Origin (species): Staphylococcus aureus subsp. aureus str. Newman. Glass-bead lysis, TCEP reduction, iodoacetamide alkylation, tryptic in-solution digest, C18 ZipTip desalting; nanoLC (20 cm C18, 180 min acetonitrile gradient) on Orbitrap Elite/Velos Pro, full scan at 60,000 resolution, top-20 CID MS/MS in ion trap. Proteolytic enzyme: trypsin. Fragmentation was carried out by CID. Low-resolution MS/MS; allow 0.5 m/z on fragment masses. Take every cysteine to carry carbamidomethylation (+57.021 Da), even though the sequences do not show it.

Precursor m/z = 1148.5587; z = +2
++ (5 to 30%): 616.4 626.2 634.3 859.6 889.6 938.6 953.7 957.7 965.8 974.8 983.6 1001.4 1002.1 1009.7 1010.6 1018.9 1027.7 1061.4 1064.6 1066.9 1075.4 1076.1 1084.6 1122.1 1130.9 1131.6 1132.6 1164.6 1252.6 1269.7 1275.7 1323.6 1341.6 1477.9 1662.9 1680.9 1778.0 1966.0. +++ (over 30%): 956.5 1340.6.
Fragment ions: 616.4 (y6) | 859.6 (y8 +GW) | 956.5 (y9 +P) | 1027.7 (y10 +A) | 1164.6 (y11 +H) | 1477.9 (y14 +GQQ) | 1662.9 (y16 +AN) | 1778.0 (y17 +D) | 889.6 (y17++) | 953.7 (y18++ +K) | 634.3 (b5) | 1132.6 (b10) | 1269.7 (b11 +H) | 1340.6 (b12 +A) | 1680.9 (b15 +PGW) | 1966.0 (b18 +GLD) | 983.6 (b18++) | 938.6 (y9-H2O) | 1009.7 (y10-H2O) | 1275.7 (y12-NH3) | 1252.6 (b11-NH3) | 1323.6 (b12-NH3) | 1010.6 (y10-NH3 or y19++) | 1075.4 (y20++ or b20++) | 957.7 (y9 iso1) | 1341.6 (b12 iso1)
First choice: FENKDANGQQHAPGWGLDALK - 99%
Modified residues: none
Molecular formula: C101H150N30O32
Theoretical neutral mass: 2295.1032 Da
Mass error: -0.2 ppm
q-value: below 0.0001
Taxon: Staphylococcus aureus
Residues whose order the peaks leave open: F1-N3, A6-N7, G8-Q10, G14-W15, G16-D18, A19-K21